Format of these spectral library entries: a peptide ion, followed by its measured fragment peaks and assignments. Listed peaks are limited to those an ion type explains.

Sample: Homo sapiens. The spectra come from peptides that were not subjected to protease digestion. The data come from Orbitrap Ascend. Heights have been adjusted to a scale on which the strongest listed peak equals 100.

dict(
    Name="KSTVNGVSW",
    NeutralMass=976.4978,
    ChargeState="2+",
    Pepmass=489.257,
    mz=[159.092, 205.097, 244.129, 271.140, 274.118, 292.129, 416.253, 480.247, 513.268, 570.288, 587.315, 658.389, 668.374, 669.359, 686.384, 745.417, 755.405, 773.417],
    y=[22, 49, 4, 7, 7, 100, 4, 4, 7, 5, 13, 14, 11, 16, 65, 5, 10, 49],
    assignment=["immonium W", "y1", "internal-GVS", "internal-VNG", "y2-H2O", "y2", "b4", "parent-H2O++", "b5-NH3", "b6-NH3", "b6", "a7", "b7-H2O", "b7-NH3", "b7", "a8", "b8-H2O", "b8"]
)
Match confidence: firm, 99%

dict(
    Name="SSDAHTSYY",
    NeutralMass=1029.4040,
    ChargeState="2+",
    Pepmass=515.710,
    mz=[110.071, 136.076, 147.077, 175.072, 182.081, 209.104, 239.114, 272.088, 310.152, 324.130, 345.145, 425.177, 470.200, 498.195, 581.232, 599.243, 652.271, 658.277, 668.264, 670.284, 686.275, 741.320, 821.343, 831.328, 838.337, 849.338, 856.348, 925.368, 943.380],
    y=[8, 100, 16, 9, 89, 4, 4, 4, 3, 6, 16, 7, 9, 18, 10, 20, 3, 4, 50, 5, 38, 6, 58, 87, 8, 53, 36, 3, 12],
    assignment=["immonium H", "immonium Y", "a2", "b2", "y1", "internal-AH", "internal-HT", "b3-H2O", "internal-AHT", "internal-DAH", "y2", "b8++", "a5", "b5", "b6-H2O", "b6", "y5-H2O", "a7", "b7-H2O", "y5", "b7", "y6", "a8", "b8-H2O", "y7-H2O", "b8", "y7", "y8-H2O", "y8"]
)
Match confidence: firm, 99%

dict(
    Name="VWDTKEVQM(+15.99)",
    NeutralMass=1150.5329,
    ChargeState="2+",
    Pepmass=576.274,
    mz=[159.092, 258.160, 276.101, 277.086, 286.155, 474.222, 650.317, 751.366, 759.370, 802.395, 848.384, 849.373, 858.431, 866.393, 1052.468],
    y=[11, 28, 7, 9, 23, 7, 6, 15, 6, 12, 6, 12, 6, 100, 17],
    assignment=["immonium W", "a2", "y2-H2O", "y2-NH3", "b2", "internal-DTKE", "y5", "y6", "b6", "y7-CH4SO", "y7-H2O", "y7-NH3", "b7", "y7", "y8"]
)
Match confidence: firm, 99%

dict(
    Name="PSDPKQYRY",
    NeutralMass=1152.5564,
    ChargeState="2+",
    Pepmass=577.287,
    mz=[157.097, 185.092, 282.109, 300.119, 501.244, 629.305, 757.400, 837.428, 854.453, 969.481, 1038.499, 1056.513, 1153.561],
    y=[1, 1, 4, 11, 2, 6, 2, 2, 65, 8, 2, 12, 100],
    assignment=["a2", "b2", "b3-H2O", "b3", "y3", "y4", "y5", "y6-NH3", "y6", "y7", "y8-H2O", "y8", "parent"]
)
Match confidence: firm, 99%